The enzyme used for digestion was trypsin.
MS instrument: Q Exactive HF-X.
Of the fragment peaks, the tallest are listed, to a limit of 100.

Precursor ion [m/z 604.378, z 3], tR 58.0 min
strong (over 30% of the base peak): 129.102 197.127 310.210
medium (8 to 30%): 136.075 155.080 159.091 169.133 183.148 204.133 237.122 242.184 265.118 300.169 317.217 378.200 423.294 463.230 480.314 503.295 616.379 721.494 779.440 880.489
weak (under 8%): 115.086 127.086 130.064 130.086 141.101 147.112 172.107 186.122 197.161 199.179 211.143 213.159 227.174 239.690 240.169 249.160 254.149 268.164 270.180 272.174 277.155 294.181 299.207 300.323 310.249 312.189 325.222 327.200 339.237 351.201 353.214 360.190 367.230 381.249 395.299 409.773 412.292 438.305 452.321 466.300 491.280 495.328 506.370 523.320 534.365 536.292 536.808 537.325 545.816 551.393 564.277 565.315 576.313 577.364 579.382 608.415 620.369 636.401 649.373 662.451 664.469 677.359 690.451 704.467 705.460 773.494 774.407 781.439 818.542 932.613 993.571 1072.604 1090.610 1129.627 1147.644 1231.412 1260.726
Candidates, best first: {"IKPVLLGPLTYLWLGK": "very strong"}
Chemical formula: C91H147N19O19
Cleavages seen: 14 of 15
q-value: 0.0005
Assigned peaks: y1-H2O at 129.102 | y1-NH3 at 130.086 | immonium Y at 136.075 | y1 at 147.112 | immonium W at 159.091 | y2-H2O at 186.122 | y2 at 204.133 | b4-NH3++ at 211.143 | b2 at 242.184 | int. LGP at 268.164 | int. PLT-H2O at 294.181 | y3-H2O at 299.207 | int. PVL at 310.210 | int. PLT at 312.189 | y3 at 317.217 | int. KPV at 325.222 | b3 at 339.237 | int. LTY-H2O at 360.190 | int. LTY at 378.200 | int. LLGP at 381.249 | b8++ at 409.773 | int. PVLL at 423.294 | b4 at 438.305 | int. YLW at 463.230 | int. PVLLG at 480.314 | int. LTYL at 491.280 | y4 at 503.295 | b5-NH3 at 534.365 | y9-H2O++ at 536.808 | y9++ at 545.816 | b5 at 551.393 | int. TYLW at 564.277 | y10-H2O++ at 565.315 | int. YLWL at 576.313 | int. PVLLGP at 577.364 | y5 at 616.379 | b6 at 664.469 | b7-NH3 at 704.467 | b7 at 721.494 | y6 at 779.440 | b8 at 818.542 | y7 at 880.489 | y8 at 993.571 | y9-H2O at 1072.604 | y10-H2O at 1129.627 | y10 at 1147.644 | y11 at 1260.726